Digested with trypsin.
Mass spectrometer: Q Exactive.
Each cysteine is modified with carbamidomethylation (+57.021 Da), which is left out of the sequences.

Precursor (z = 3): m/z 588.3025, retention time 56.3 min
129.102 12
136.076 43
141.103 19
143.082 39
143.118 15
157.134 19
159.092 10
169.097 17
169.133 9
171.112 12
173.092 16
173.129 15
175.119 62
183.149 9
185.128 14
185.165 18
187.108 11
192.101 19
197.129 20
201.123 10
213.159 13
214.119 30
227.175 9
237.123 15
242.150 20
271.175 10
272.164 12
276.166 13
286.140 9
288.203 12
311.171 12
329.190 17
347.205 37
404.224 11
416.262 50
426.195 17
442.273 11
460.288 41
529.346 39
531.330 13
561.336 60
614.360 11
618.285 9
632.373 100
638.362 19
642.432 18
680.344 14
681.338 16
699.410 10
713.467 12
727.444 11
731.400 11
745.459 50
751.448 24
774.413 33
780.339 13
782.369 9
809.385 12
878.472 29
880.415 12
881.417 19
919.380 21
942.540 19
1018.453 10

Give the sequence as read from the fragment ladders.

The precursor ion (m/z 588.3025, charge 3+) has a neutral mass of 1761.886 Da.

y fragments, read from the C-terminus, starting with one water and one proton (19.018):
y1 175.119: +156.101 = R
y2 276.166: +101.047 = T
y3 347.205: +71.039 = A
y4 460.288: +113.083 = L/I
y5 561.336: +101.048 = T
y6 632.373: +71.037 = A
y7 745.459: +113.086 = L/I
Whole peptide (MH+) minus the last y ion: 1017.43 = a gap, left open

Beginning at a proton (1.007), read the b ions from the N-terminus:
b2 143.082: +142.075 = a mass that would fit A + A
b3 214.119: +71.037 = A
b? 618.285: +404.166 = a gap, left open
b? 919.380: +301.095 = a gap that may be D + W (this step gives no order)
b? 1018.453: +99.073 = V

Sequence with mass gaps: [142.075]A[404.166][301.095]VLATLATR. Leu and Ile weigh the same, so both are written L.

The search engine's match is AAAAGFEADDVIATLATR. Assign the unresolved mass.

- AA: calculated 142.074, observed 142.075
- AGFE: calculated 404.170, observed 404.166
- ADD: calculated 301.091, observed 301.095
The peptide's calculated mass is 1761.890 Da.

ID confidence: near certain, 99%
Fragment matches: 632.37: y6, 175.12: y1, 561.34: y5, 745.46: y7, 460.29: y4, 143.08: b2, 347.21: y3, 214.12: b3, 919.38: b10, 157.13: IA-CO internal, 185.17: VI-CO internal, 329.19: y3-H2O, 173.09: AT internal, 185.13: IA internal, 276.17: y2, 213.16: VI internal, 272.16: y5-H2O 2+, 614.36: y6-H2O, 727.44: y7-H2O, 442.27: y4-H2O, 1018.45: b11, 618.29: b7